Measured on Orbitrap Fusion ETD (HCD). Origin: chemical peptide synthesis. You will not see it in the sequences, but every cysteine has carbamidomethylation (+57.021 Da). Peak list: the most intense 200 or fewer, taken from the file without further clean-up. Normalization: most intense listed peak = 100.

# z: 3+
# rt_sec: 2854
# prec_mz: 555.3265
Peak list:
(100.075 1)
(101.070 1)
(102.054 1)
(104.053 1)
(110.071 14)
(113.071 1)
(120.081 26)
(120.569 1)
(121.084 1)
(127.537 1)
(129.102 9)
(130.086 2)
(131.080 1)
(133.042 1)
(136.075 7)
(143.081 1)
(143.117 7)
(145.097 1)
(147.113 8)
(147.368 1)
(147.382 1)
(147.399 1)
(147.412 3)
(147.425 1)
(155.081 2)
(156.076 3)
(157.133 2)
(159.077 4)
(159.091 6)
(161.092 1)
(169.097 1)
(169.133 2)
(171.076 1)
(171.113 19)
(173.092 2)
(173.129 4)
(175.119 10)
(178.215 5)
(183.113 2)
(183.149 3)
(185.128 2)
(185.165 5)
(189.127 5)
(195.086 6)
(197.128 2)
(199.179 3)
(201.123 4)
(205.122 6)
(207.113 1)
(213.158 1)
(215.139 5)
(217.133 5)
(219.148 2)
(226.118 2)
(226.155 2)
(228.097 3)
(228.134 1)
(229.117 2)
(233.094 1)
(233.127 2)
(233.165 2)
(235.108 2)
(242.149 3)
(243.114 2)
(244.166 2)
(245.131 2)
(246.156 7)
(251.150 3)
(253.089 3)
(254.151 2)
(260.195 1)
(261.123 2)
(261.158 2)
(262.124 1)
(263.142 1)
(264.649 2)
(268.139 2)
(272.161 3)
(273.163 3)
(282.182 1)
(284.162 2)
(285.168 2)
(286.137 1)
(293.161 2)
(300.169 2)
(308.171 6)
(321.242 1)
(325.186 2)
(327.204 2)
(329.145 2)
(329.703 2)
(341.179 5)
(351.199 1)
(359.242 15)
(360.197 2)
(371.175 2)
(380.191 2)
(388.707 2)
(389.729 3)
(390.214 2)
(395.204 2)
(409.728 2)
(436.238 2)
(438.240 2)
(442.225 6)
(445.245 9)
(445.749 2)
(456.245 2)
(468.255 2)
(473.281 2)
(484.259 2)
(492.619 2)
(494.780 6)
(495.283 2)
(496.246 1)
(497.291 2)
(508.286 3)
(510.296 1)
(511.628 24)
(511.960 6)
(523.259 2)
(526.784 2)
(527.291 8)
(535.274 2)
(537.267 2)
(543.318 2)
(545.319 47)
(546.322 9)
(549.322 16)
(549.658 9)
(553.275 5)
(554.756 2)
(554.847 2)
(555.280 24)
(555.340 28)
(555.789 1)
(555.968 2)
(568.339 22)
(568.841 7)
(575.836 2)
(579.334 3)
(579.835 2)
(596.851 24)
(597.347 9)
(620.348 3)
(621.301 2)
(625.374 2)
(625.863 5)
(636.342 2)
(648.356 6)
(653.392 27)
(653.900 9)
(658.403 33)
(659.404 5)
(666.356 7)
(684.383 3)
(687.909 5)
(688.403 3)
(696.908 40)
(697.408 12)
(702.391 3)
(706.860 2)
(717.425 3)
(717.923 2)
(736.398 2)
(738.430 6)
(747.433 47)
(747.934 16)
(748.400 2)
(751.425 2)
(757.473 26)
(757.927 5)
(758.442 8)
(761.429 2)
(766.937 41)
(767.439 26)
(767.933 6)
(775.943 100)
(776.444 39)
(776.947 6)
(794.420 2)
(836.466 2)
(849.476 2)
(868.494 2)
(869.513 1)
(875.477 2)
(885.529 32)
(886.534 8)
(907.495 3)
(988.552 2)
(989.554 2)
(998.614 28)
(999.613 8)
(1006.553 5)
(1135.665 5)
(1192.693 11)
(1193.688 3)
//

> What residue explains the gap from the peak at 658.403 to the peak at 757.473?
Delta = 99.070; match: valine (V) (residue mass 99.068).

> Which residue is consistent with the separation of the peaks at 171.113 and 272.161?
The gap amounts to 101.048; the matching residue is threonine (T) at residue mass 101.048.

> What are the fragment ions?
y1: 175.119
y2: 246.156
y3: 359.242
y4: 545.319
y5: 658.403
y5(2+): 329.703
y6: 757.473
y7: 885.529
y8: 998.614
y9: 1135.665
y9(2+): 568.339
y10: 1192.693
y10(2+): 596.851
y12(2+): 696.908
y13(2+): 747.433
y14(2+): 775.943
b2: 171.113
b3: 272.161
b7: 666.356
b9: 907.495
y4-NH3(2+): 264.649
y7-NH3: 868.494
y12-H2O(2+): 687.909
y13-H2O(2+): 738.430
y14-H2O(2+): 766.937
b3-H2O: 254.151
b4-H2O: 341.179
b8-H2O: 761.429
b9-H2O(2+): 445.245
b10-H2O: 988.552
b10-H2O(2+): 494.780
a2: 143.117
a3: 244.166
prec-H2O(3+): 549.322
GT-CO internal: 131.080
LA-CO internal: 157.133
GT internal: 159.077
SL-CO internal: 173.129
SL-H2O internal: 183.113
LA internal: 185.128
VL-CO internal: 185.165
GH internal: 195.086
SL internal: 201.123
VL internal: 213.158
QV internal: 228.134
LQ internal: 242.149
HL internal: 251.150
LW internal: 300.169
LGH internal: 308.171
SLGH internal: 395.204
QVLW internal: 527.291
imm. Q: 101.070
imm. H: 110.071
imm. W: 159.091
b9-H2O(2+) 13C: 445.749
b10-H2O(2+) 13C: 495.283
y4 13C: 546.322
prec-H2O(3+) 13C: 549.658
y9(2+) 13C: 568.841
y10(2+) 13C: 597.347
y5 13C: 659.404
y12-H2O(2+) 13C: 688.403
y12(2+) 13C: 697.408
y13(2+) 13C: 747.934
y14-H2O(2+) 13C: 767.439
y14-H2O(2+) 13C2: 767.933
y14(2+) 13C: 776.444
y14(2+) 13C2: 776.947
y7 13C: 886.534
b10-H2O 13C: 989.554
y8 13C: 999.613
y10 13C: 1193.688

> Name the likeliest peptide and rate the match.
- LGTSLGHLQVLWLAR [99%]

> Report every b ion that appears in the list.
b2, b3, b7 and b9.

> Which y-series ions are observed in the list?
y1, y2, y3, y4, y5, y6, y7, y8, y9, y10, y12, y13 and y14.

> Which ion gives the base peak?
Peak m/z 775.943 -> y14(2+): the last 14 residues (GTSLGHLQVLWLAR), charge 2+.